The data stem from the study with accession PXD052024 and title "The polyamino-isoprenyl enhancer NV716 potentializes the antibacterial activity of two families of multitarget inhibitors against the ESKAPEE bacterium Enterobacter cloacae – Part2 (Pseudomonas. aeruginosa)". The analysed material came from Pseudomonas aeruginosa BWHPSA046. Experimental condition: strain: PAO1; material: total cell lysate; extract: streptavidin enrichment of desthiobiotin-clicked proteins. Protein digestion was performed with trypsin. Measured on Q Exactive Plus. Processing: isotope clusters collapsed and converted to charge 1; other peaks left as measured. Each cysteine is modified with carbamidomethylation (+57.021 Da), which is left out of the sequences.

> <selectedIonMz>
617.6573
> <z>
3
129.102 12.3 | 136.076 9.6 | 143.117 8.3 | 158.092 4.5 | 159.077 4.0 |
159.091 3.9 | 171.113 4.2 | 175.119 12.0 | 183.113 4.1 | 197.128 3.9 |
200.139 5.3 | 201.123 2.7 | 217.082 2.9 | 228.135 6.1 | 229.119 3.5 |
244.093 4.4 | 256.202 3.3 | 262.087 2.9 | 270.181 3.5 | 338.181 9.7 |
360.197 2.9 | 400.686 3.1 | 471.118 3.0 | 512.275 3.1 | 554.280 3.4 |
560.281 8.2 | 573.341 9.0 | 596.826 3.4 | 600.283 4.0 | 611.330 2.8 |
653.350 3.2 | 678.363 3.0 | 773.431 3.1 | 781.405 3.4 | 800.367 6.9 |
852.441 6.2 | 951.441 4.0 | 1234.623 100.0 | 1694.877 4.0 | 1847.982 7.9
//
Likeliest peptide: IGGSEWVVK[Succinyl]AQVHAGGR
Assignment confidence: very low
Runners-up: none
Observed mass: 1849.950 Da
Assigned peaks: {"143.117": "a2", "158.092": "y1-NH3", "159.091": "W immonium", "171.113": "b2", "175.119": "y1", "200.139": "a3", "228.135": "b3", "360.197": "y4", "512.275": "y9^2", "611.330": "y11^2"}